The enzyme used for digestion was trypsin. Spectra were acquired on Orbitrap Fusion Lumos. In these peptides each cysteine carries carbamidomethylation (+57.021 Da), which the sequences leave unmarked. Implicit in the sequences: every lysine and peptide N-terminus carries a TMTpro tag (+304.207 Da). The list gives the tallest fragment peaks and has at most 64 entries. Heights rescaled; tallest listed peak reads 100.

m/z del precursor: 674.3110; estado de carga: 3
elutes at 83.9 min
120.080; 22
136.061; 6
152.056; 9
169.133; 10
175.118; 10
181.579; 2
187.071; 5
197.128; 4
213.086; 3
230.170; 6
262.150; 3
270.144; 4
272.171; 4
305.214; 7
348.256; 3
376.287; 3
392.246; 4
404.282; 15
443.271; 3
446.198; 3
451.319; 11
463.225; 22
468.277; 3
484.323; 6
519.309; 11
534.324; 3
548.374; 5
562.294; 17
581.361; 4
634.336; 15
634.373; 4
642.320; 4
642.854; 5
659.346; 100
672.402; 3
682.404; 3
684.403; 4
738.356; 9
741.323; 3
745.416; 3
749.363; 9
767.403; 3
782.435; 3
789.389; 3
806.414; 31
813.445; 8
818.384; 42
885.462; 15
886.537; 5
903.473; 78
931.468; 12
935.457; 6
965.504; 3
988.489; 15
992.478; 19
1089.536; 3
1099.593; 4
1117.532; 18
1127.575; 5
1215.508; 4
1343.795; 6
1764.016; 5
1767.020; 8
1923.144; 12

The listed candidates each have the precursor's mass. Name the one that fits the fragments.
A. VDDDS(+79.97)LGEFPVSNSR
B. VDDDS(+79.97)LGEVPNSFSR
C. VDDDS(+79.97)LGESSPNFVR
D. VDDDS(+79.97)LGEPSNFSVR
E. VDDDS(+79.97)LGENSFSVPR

A, VDDDS(+79.97)LGEFPVSNSR.

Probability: 99%
Ions assigned: y(1) 175.118, y(2) 262.150, y(4) 463.225, y(5) 562.294, y(6) 659.346, y(7) 806.414, y(8) 935.457, y(9) 992.478, b(1) 404.282, b(2) 519.309, b(3) 634.336, b(4) 749.363, b(8) 1215.508, y(4)-NH3 446.198, y(6)-NH3 642.320, y(7)-NH3 789.389, b(5)-H3PO4 818.384, b(6)-H3PO4 931.468, b(7)-H3PO4 988.489, b(8)-H3PO4 1117.532, a(1) 376.287, int. PV-CO 169.133, int. GE 187.071, int. PV 197.128, imm. F 120.080, cleaved tag 305.214